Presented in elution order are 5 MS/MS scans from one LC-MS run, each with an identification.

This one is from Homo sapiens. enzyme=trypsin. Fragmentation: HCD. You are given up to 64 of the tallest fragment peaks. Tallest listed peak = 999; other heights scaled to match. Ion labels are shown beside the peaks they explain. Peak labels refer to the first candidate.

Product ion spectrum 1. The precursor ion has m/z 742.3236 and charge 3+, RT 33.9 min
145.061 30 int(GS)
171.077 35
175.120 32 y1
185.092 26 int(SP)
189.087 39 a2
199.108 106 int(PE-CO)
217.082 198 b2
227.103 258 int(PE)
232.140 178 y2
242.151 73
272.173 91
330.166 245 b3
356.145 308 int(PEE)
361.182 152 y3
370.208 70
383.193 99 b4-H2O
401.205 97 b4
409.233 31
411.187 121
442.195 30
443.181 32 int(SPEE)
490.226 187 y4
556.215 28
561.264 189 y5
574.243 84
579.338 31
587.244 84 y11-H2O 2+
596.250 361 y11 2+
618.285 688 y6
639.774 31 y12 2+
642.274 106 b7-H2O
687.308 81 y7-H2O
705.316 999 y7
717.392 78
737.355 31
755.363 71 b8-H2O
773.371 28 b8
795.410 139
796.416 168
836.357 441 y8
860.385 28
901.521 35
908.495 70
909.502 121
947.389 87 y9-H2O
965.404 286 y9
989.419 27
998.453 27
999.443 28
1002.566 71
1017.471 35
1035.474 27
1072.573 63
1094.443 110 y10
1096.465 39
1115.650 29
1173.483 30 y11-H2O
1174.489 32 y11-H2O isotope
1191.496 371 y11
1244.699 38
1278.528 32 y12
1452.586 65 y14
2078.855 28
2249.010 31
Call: TDLAN(deam)GSLSSSPEEMSGAEEGR 99%
Explained intensity: 78%
Neutral mass: 2223.949 Da

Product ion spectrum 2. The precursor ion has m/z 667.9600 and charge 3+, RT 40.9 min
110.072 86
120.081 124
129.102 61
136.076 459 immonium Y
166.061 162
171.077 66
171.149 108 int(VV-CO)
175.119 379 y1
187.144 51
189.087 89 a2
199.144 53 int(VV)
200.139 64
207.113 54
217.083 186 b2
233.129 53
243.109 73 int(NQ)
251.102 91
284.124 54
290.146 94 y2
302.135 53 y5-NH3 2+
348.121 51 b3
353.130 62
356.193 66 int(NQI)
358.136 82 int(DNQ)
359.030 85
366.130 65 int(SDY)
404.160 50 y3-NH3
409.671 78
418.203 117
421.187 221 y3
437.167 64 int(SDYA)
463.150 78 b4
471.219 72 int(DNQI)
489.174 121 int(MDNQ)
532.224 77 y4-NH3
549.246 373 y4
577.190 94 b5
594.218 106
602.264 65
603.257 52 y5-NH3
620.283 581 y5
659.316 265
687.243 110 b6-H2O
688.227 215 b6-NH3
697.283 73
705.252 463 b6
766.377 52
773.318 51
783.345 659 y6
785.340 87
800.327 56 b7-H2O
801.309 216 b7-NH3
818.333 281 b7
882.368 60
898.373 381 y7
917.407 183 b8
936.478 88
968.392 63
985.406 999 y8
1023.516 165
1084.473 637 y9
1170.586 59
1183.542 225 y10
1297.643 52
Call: TDMDNQIVVSDYAQMDR via the M+1 peak 90%
Explained intensity: 77%
Neutral mass: 2000.858 Da (M+1 peak)

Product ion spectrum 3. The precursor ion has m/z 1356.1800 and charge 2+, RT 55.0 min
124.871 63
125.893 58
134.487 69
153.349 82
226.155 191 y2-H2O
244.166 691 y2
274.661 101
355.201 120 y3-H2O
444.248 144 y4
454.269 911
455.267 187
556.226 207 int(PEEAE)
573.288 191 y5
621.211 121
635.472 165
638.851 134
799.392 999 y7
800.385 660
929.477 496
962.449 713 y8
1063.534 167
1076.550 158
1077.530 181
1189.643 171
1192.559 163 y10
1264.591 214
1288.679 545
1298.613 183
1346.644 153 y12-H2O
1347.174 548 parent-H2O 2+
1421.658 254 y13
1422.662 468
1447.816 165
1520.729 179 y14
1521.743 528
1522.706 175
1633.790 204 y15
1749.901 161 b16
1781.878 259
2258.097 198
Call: (ac)-LGKDPNTYFIVGTAMVYPEEAEPK 90%
Explained intensity: 43%
Neutral mass: 2710.345 Da

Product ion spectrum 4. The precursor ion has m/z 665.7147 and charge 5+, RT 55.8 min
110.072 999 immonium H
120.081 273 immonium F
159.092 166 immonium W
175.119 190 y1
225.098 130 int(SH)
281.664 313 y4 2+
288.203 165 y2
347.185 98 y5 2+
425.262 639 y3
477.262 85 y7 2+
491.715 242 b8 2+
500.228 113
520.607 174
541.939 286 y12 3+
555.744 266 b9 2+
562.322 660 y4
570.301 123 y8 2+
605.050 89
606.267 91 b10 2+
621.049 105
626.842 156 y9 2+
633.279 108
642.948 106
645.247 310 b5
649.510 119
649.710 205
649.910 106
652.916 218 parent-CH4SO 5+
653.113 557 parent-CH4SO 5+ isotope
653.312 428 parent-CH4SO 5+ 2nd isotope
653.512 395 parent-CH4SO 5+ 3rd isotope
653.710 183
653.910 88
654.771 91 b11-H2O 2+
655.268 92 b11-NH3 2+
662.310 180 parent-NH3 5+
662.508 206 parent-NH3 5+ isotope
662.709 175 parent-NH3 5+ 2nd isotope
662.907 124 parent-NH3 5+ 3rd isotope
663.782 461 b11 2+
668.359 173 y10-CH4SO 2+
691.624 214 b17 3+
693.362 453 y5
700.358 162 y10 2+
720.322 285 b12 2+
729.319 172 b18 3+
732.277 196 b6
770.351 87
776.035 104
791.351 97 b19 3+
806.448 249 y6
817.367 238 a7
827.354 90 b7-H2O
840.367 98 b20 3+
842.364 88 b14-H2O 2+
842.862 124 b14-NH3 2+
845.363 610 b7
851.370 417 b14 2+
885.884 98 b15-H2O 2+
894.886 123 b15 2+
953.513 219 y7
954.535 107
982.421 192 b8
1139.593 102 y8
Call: ERDEDSLHQTDLFDSHM(ox)LWFLMHHLR 99%
Explained intensity: 88%
Neutral mass: 3323.537 Da

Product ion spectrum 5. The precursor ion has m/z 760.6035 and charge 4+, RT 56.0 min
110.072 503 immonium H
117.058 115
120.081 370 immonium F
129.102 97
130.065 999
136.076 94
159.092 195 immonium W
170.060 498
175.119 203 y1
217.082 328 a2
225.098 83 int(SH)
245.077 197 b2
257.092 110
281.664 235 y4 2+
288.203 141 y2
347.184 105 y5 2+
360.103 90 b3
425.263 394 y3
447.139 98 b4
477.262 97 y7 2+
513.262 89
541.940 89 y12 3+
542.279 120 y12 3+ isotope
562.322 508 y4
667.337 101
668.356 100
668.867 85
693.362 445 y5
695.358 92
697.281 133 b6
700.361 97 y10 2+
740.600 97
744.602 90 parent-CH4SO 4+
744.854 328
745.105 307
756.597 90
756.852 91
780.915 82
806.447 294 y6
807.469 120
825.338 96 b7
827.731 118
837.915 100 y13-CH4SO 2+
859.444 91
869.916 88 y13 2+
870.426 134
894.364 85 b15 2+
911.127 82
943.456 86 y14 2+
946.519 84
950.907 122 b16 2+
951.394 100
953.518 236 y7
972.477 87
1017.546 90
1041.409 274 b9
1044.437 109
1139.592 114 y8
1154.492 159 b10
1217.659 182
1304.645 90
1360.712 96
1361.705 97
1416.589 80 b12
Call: DEDSLHQTDLFDSHM(ox)LWFLMHHLR 99%
Explained intensity: 56%
Neutral mass: 3038.385 Da